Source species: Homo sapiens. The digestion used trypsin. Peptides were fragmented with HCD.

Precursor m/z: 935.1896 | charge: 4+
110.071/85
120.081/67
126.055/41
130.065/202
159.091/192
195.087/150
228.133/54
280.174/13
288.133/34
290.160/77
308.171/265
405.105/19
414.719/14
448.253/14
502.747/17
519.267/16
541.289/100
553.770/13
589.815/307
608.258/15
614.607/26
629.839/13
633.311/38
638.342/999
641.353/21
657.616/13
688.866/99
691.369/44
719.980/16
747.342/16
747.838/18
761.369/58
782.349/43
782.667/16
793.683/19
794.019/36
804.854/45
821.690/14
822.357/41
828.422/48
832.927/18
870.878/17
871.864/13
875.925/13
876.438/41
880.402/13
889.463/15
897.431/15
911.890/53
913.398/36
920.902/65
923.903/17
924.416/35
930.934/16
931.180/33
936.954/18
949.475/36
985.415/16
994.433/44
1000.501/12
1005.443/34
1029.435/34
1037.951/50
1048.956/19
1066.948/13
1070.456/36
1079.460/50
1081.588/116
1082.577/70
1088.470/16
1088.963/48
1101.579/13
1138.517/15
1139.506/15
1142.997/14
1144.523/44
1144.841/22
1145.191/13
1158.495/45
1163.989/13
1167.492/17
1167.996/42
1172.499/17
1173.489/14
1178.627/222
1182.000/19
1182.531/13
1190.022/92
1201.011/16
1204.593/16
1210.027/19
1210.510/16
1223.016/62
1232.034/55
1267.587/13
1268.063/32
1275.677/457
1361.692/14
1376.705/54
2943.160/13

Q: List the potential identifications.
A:
1. HGIPNNQKDTVC(+57.02)EDMTFSTWTPPPGVHSQTLSR - high, 99%

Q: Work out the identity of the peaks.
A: 110.071 = immonium H | 120.081 = immonium F | 159.091 = immonium W | 195.087 = b2 | 280.174 = a3 | 288.133 = int. TW | 290.160 = b3-H2O | 308.171 = b3 | 405.105 = int. C(+57.02)ED | 414.719 = y7++ | 448.253 = int. PPPGV | 502.747 = b9++ | 519.267 = b5 | 541.289 = y10++ | 589.815 = y11++ | 629.839 = y12-NH3++ | 633.311 = b6 | 638.342 = y12++ | 688.866 = y13++ | 691.369 = y6 | 747.342 = b13++ | 747.838 = b13++ 13C | 761.369 = b7 | 804.854 = b14++ | 821.690 = b21+++ | 828.422 = y7 | 889.463 = b8 | 911.890 = b16-H2O++ | 920.902 = b16++ | 930.934 = parent-NH3++++ | 931.180 = parent-NH3++++ 13C | 949.475 = y17++ | 985.415 = b17-H2O++ | 994.433 = b17++ | 1029.435 = b18-NH3++ | 1037.951 = b18++ | 1079.460 = b19-H2O++ | 1081.588 = y10 | 1088.470 = b19++ | 1172.499 = b20-H2O++ | 1178.627 = y11 | 1204.593 = b11 | 1223.016 = b21-H2O++ | 1232.034 = b21++ | 1267.587 = y22++ | 1275.677 = y12 | 1376.705 = y13

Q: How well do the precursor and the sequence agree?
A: The calculated m/z equals 935.1913; accordingly, the error equals -1.9 ppm.

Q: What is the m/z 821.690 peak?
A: The peak at m/z 821.690 comes from b21+++, that is, the first 21 residues (HGIPNNQKDTVCEDMTFSTWT), charge 3+.

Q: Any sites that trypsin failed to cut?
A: Cleavage was missed after K8, for a total of 1.

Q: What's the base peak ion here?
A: The peak at m/z 638.342 is y12++: the last 12 residues (PPPGVHSQTLSR), charge 2+.